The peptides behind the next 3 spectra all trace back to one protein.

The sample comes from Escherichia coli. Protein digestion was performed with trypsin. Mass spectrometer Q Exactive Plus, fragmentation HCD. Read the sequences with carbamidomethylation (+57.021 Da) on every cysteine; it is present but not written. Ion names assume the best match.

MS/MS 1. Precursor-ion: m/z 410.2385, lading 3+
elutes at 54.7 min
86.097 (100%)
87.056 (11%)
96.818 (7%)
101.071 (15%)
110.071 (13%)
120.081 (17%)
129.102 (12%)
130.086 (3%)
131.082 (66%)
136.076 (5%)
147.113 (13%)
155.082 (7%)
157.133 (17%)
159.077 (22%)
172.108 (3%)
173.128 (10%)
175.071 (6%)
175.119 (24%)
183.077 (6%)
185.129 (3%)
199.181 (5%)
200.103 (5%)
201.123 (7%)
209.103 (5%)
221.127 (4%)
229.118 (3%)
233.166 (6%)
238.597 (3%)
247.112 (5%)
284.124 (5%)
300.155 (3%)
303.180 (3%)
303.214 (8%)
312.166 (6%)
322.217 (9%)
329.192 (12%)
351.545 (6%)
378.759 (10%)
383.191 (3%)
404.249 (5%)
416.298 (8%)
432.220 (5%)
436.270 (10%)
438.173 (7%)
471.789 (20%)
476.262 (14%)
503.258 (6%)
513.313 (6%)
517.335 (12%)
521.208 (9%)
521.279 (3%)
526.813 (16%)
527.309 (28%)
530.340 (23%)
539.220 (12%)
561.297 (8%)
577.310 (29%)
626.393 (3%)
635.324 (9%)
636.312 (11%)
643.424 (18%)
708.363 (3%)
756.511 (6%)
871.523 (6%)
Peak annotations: 175.119 -> y1 +R, 303.214 -> y2 +K, 416.298 -> y3 +L, 530.340 -> y4 +N, 643.424 -> y5 +L, 322.217 -> y5++, 756.511 -> y6 +L, 378.759 -> y6++, 436.270 -> y7++ +D, 471.789 -> y8++ +A, 159.077 -> b2 +SA, 513.313 -> y4-NH3, 626.393 -> y5-NH3, 526.813 -> y9-H2O++, 527.309 -> y9-NH3++, 131.082 -> a2, 172.108 -> internal AQ-CO, 200.103 -> internal AQ, 201.123 -> internal DL-CO, 229.118 -> internal DL, 300.155 -> internal ADL, 86.097 -> immonium L/I, 87.056 -> immonium N, 101.071 -> immonium Q
Putative IDs:
1. SAQADLLNLKR 99%
Probably co-isolated: HADNTLTFGPR, 3+, precursor 410.21. Ions: 209.103 -> b2, 329.192 -> y3, 438.173 -> b4, 476.262 -> y4, 539.220 -> b5, 577.310 -> y5

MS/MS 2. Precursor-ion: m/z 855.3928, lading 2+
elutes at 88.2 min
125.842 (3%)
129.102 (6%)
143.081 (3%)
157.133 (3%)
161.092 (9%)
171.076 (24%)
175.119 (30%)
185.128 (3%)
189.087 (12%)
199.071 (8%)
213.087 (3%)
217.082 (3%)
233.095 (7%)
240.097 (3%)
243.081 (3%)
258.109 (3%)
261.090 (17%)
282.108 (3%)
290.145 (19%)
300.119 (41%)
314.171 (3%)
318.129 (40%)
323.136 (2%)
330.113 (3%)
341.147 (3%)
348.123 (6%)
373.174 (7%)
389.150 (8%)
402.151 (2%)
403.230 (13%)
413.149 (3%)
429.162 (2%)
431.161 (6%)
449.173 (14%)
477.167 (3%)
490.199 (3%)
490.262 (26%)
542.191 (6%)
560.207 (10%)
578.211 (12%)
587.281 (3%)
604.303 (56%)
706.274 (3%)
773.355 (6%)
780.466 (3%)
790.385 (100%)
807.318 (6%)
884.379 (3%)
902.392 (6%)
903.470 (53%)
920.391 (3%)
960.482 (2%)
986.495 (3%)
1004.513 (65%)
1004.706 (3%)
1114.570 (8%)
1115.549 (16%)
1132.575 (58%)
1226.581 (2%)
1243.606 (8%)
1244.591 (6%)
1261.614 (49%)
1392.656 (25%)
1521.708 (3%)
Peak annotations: 175.119 -> y1 +R, 290.145 -> y2 +D, 403.230 -> y3 +I, 490.262 -> y4 +S, 604.303 -> y5 +N, 790.385 -> y6 +W, 903.470 -> y7 +L, 1004.513 -> y8 +T, 1132.575 -> y9 +Q, 1261.614 -> y10 +E, 1392.656 -> y11 +M, 1521.708 -> y12 +E, 189.087 -> b2 +TS, 318.129 -> b3 +E, 449.173 -> b4 +M, 578.211 -> b5 +E, 706.274 -> b6 +Q, 807.318 -> b7 +T, 587.281 -> y5-NH3, 773.355 -> y6-NH3, 986.495 -> y8-H2O, 1114.570 -> y9-H2O, 1115.549 -> y9-NH3, 1243.606 -> y10-H2O, 1244.591 -> y10-NH3, 171.076 -> b2-H2O, 300.119 -> b3-H2O, 431.161 -> b4-H2O, 560.207 -> b5-H2O, 902.392 -> b8-H2O, 161.092 -> a2, 199.071 -> internal SE-H2O, 217.082 -> internal SE, 233.095 -> internal EM-CO, 240.097 -> internal EQ-H2O, 243.081 -> internal EM-H2O, 258.109 -> internal EQ, 261.090 -> internal EM, 330.113 -> internal SEM-H2O, 348.123 -> internal SEM, 389.150 -> internal MEQ, 477.167 -> internal SEME, 490.199 -> internal MEQT
Putative IDs:
1. TSEMEQTLWNSIDR 99%

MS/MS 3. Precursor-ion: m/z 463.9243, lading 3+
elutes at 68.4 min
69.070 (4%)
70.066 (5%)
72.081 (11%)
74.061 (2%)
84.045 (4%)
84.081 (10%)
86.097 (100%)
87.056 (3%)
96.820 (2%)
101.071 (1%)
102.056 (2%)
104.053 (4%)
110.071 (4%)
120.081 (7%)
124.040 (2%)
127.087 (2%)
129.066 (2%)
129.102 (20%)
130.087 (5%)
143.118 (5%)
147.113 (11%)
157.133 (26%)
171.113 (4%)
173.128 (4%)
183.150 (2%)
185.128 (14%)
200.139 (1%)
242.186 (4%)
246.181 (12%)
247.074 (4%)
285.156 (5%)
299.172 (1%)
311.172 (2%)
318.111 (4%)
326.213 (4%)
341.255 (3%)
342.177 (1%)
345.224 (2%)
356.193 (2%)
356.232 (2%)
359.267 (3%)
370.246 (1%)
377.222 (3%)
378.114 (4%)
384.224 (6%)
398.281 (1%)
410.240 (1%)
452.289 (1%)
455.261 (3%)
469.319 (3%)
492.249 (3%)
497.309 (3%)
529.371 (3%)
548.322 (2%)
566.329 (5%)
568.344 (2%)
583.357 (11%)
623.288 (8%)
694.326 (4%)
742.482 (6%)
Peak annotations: 147.113 -> y1 +K, 74.061 -> y1++, 246.181 -> y2 +V, 377.222 -> y3 +M, 492.249 -> y4 +D, 623.288 -> y5 +M, 694.326 -> y6 +A, 242.186 -> b2 +KL, 341.255 -> b3 +V, 583.357 -> b6 +GAN, 129.102 -> y1-H2O, 130.087 -> y1-NH3, 452.289 -> b5-NH3, 566.329 -> b6-NH3, 101.071 -> internal GA-CO, 129.066 -> internal GA, 157.133 -> internal IA-CO, 185.128 -> internal IA, 247.074 -> internal MD, 299.172 -> internal ANI, 318.111 -> internal AMD, 342.177 -> internal VGAN, 356.193 -> internal GANI, 378.114 -> internal MDM, 72.081 -> immonium V, 84.081 -> immonium K-NH3, 86.097 -> immonium L/I, 87.056 -> immonium N, 104.053 -> immonium M
Putative IDs:
1. KLVGANIAMDMVK 99%

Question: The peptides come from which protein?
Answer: 5,10-methylenetetrahydrofolate reductase (metF, P0AEZ1).

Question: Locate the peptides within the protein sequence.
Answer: TSEMEQTLWNSIDR (34-47), SAQADLLNLKR (161-171), KLVGANIAMDMVK (250-262).

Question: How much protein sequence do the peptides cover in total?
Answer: 13%, that is 38 of 296 residues.